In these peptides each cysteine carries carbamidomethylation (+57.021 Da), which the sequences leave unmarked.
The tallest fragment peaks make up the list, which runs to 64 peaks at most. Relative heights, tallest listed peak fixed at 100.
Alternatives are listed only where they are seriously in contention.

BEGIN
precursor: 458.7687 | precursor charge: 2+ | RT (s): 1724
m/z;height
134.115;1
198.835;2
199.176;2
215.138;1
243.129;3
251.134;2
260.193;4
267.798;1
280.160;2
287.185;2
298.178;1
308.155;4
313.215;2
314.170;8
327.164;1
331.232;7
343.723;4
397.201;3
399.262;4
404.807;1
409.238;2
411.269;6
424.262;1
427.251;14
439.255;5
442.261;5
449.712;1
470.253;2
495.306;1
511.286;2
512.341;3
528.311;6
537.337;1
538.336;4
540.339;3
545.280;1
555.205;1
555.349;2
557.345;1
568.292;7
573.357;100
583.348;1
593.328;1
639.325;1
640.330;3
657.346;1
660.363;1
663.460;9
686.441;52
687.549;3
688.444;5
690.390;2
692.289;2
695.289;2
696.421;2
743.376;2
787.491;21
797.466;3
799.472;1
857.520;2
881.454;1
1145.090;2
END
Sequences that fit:
- ETLLEAIK, probability 95%
Chemical formula: C41H73N9O14
Theoretical neutral mass: 915.5277 Da
Protein: Endoplasmic reticulum chaperone BiP (PDIGIT_LOCUS5104, A0A9W4U9G3)
Location: 613-620
Precursor neutral mass: 915.523 Da
Stretches of unproven order: L4-E5, I7-K8
Ion assignments: 573.357: y5; 686.441: y6; 787.491: y7; 427.251: internal LLEA; 314.170: internal LEA; 568.292: b5-H2O; 331.232: y3; 442.261: y4-H2O; 439.255: b4-H2O; 260.193: y2; 343.723: y6^2; 555.349: y5-H2O; 287.185: y5^2; 639.325: b6-H2O; 657.346: b6; 215.138: internal TL

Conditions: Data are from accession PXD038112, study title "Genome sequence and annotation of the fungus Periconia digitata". The sample material stems from Periconia digitata. Experimental condition: strain: Y3 (CNCM I-4278); material: mycelium. Digest: trypsin. Tandem mass spectra were obtained on timsTOF Pro.